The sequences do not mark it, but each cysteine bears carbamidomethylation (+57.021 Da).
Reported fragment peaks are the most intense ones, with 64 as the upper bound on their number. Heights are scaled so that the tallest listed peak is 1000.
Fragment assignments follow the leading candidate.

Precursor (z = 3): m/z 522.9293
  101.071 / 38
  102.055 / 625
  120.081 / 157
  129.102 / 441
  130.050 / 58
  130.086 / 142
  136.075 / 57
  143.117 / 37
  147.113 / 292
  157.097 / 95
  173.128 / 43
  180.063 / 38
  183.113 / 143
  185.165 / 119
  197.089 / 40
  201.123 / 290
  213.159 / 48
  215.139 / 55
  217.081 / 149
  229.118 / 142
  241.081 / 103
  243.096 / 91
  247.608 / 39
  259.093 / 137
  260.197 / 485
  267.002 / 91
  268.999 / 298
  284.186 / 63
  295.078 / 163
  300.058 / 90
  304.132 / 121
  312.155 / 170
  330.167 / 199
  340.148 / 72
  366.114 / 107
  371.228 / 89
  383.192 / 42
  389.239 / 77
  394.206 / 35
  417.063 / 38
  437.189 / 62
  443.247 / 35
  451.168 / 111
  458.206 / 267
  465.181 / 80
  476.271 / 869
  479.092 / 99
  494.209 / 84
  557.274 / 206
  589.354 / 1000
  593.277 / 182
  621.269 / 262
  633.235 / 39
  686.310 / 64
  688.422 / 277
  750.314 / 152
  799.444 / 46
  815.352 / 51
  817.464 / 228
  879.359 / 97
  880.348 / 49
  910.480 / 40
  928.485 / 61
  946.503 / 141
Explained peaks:
- 147.113: y1
- 260.197: y2
- 389.239: y3
- 476.271: y4
- 589.354: y5
- 688.422: y6
- 817.464: y7
- 946.503: y8
- 157.097: b2
- 304.132: b3
- 451.168: b4
- 621.269: b6
- 750.314: b7
- 879.359: b8
- 130.086: y1-NH3
- 371.228: y3-H2O
- 458.206: b5-CH4SO
- 557.274: b6-CH4SO
- 129.102: a2
- 593.277: a6
- 173.128: IS-CO internal
- 183.113: IS-H2O internal
- 185.165: VI-CO internal
- 201.123: IS internal
- 213.159: VI internal
- 217.081: SE internal
- 229.118: VE internal
- 241.081: EE-H2O internal
- 259.093: EE internal
- 295.078: M(ox)M(ox) internal
- 312.155: ISE-H2O internal
- 330.167: ISE internal
- 366.114: M(ox)M(ox)A internal
- 443.247: ISEL internal
- 465.181: VM(ox)M(ox)A internal
- 102.055: imm(E)
Putative peptide: GVM(ox)M(ox)AVEEVISELK
ID confidence: 0.99
Molecular formula: C66H115N15O24S2 | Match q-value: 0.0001 | Observed mass: 1565.766 Da | Order taken from the database: G1-V2, A5-V6

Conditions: Organism: Danio rerio. Recorded for this sample: material: larval heads. Enzymatic digestion was performed using trypsin. Source instrument: Q Exactive. Fragment m/z values are singly charged equivalents where a charge could be assigned, and as recorded otherwise.